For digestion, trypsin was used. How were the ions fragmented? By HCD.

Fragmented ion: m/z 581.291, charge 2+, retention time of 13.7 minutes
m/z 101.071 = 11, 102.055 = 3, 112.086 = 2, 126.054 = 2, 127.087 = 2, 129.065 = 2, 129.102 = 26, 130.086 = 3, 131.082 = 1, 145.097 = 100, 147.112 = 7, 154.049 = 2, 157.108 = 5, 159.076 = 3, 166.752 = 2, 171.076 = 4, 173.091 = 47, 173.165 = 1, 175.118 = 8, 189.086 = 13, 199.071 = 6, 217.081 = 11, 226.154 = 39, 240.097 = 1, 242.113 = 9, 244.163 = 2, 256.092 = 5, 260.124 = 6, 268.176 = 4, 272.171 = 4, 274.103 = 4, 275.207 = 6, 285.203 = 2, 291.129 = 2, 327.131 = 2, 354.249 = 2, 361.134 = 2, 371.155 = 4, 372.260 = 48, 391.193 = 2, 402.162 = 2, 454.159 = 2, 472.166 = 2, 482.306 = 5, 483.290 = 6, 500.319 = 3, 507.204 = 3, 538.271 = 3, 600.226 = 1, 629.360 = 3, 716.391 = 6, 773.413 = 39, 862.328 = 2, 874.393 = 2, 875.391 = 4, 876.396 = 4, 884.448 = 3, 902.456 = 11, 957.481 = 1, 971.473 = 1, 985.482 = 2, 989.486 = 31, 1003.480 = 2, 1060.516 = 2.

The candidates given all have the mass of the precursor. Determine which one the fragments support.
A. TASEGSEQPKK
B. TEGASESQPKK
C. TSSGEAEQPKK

A: TASEGSEQPKK. Series b and y, matched ions: 12 for A, 6 for B and 7 for C.

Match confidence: secure, 99%
Explained peaks: 101.071 immonium Q | 102.055 immonium E | 129.102 y1-H2O | 130.086 y1-NH3 | 131.082 internal-AS-CO | 145.097 a2 | 147.112 y1 | 159.076 internal-AS | 173.091 b2 | 189.086 internal-SE-CO | 199.071 internal-SE-H2O | 217.081 internal-SE | 226.154 internal-PK | 242.113 b3-H2O | 256.092 internal-SEG-H2O | 260.124 b3 | 274.103 internal-SEG | 275.207 y2 | 354.249 y3-H2O | 361.134 internal-SEGS | 371.155 b4-H2O | 372.260 y3 | 402.162 internal-GSEQ | 482.306 y4-H2O | 483.290 y4-NH3 | 500.319 y4 | 629.360 y5 | 716.391 y6 | 773.413 y7 | 884.448 y8-H2O | 902.456 y8 | 971.473 y9-H2O | 989.486 y9 | 1060.516 y10